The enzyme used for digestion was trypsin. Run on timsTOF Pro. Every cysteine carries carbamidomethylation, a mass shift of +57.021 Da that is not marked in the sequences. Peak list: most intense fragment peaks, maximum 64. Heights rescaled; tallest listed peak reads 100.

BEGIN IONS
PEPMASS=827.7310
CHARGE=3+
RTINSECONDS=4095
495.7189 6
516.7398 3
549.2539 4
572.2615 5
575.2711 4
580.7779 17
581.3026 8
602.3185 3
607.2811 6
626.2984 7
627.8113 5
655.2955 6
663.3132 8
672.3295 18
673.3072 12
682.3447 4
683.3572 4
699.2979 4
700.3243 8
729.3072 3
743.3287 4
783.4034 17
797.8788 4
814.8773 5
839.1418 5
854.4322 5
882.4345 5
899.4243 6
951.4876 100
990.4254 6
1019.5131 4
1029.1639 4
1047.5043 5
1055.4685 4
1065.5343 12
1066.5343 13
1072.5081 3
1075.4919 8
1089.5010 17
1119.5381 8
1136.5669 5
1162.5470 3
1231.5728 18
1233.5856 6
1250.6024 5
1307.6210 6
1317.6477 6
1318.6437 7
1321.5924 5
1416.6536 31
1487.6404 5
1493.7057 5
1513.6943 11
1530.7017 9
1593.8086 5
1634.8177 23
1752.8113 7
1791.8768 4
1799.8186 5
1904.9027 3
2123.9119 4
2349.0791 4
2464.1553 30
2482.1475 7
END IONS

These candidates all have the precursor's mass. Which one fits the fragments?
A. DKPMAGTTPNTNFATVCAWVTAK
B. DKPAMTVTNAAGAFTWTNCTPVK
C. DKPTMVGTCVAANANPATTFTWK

Result: C, DKPTMVGTCVAANANPATTFTWK. Matches among the b and y ions: 2 for A, 2 for B and 20 for C.

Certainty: 99%
Ion assignments: {"b9++": 495.7189, "b11-NH3++": 572.2615, "b11++": 580.7779, "y4": 581.3026, "b12-H2O++": 607.2811, "b6-NH3": 655.2955, "b6": 672.3295, "b13++": 673.3072, "y5": 682.3447, "b14-NH3++": 700.3243, "y6": 783.4034, "y7": 854.4322, "y8": 951.4876, "b9": 990.4254, "y9-H2O": 1047.5043, "y9": 1065.5343, "y9 13C": 1066.5343, "b10": 1089.5010, "y21++": 1119.5381, "y10": 1136.5669, "b12": 1231.5728, "y11-NH3": 1233.5856, "y11": 1250.6024, "b14": 1416.6536, "b15-NH3": 1513.6943, "b15": 1530.7017, "y16": 1752.8113, "y17-H2O": 1791.8768, "b18": 1799.8186, "y22-NH3": 2349.0791}